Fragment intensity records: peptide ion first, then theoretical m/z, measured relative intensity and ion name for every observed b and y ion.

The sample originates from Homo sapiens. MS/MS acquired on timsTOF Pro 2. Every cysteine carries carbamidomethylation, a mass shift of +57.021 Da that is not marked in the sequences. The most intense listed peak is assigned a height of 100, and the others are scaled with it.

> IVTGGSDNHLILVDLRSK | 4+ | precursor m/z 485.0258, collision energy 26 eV
	390.246[79] = y3
	472.300[44] = y8++
	618.357[87] = y5
	717.425[38] = y6
	755.423[65] = y13++
	783.934[100] = y14++
	812.444[6] = y15++
	830.509[58] = y7
	943.594[48] = y8
	1056.678[44] = y9
	1193.736[13] = y10

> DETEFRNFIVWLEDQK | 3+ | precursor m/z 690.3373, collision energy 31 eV
	245.077[29] = b2
	275.171[42] = y2
	390.198[73] = y3
	409.706[32] = y6++
	446.693[37] = b7++
	475.167[22] = b4
	515.782[31] = y8++
	519.241[93] = y4
	520.228[49] = b8++
	576.770[38] = b9++
	626.304[33] = b10++
	632.325[66] = y5
	719.344[26] = b11++
	775.886[21] = b12++
	778.337[25] = b6
	797.922[25] = y12++
	818.404[100] = y6
	862.444[64] = y13++
	892.380[17] = b7
	912.968[28] = y14++
	917.473[71] = y7
	1030.557[21] = y8
	1039.448[28] = b8
	1152.532[43] = b9
	1251.600[12] = b10

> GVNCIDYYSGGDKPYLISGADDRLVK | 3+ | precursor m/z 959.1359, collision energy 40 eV
	431.171[100] = b4
	537.301[75] = y10++
	593.843[71] = y11++
	630.393[34] = y5
	659.282[24] = b6
	723.901[44] = y13++
	787.949[36] = y14++
	816.457[48] = y7
	901.906[68] = b16++
	902.484[77] = y17++
	946.000[36] = y18++
	960.511[55] = y9
	1027.531[46] = y19++
	1073.595[11] = y10
	1109.063[53] = y20++
	1123.507[48] = b21++
	1166.576[31] = y21++
	1303.134[56] = y23++
	1360.155[29] = y24++

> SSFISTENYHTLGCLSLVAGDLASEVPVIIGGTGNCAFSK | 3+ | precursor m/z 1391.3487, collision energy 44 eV
	783.345[72] = y7
	866.389[100] = b8
	941.415[65] = y9
	998.436[36] = y10
	1005.485[19] = b18++
	1327.126[79] = b25++
	1376.660[29] = b26++
	1396.702[56] = y28++
	1420.725[50] = y14
	1519.794[46] = y15
	1587.805[72] = b30++